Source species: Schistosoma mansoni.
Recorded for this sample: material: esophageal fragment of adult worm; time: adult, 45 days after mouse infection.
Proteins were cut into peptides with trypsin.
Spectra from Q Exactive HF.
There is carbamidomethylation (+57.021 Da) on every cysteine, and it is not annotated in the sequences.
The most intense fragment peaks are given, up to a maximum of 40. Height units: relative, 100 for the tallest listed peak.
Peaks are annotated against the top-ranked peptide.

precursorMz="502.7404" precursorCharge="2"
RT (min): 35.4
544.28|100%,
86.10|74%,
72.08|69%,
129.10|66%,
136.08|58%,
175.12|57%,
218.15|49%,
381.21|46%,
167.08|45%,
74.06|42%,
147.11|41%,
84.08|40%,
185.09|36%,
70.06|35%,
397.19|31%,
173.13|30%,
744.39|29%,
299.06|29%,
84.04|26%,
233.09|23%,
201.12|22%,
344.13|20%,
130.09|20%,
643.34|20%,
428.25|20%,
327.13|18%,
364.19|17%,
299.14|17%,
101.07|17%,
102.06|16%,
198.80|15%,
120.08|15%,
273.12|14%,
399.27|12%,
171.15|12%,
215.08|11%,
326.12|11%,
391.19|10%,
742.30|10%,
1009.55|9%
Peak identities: y1 147.11, y2 218.15, y3 381.21, y4 544.28, y5 643.34, y6 744.39, y1-H2O 129.10, y1-NH3 130.09, y2-NH3 201.12, y3-NH3 364.19, b3-H2O 344.13, a1 102.06, a2 233.09, int(YY-CO) 299.14, int(YY) 327.13, immonium V 72.08, immonium T 74.06, immonium E-H2O 84.04, immonium K-NH3 84.08, immonium Y 136.08
Peptide call: EMTVYYAK (prob. 0.99)
Theoretical neutral mass: 1003.4685 Da
Precursor mass error: -2.2 ppm
Matched intensity: 60%
Bond coverage: 6 of 7
Observed mass: 1003.466 Da
Order taken from the database: E1-M2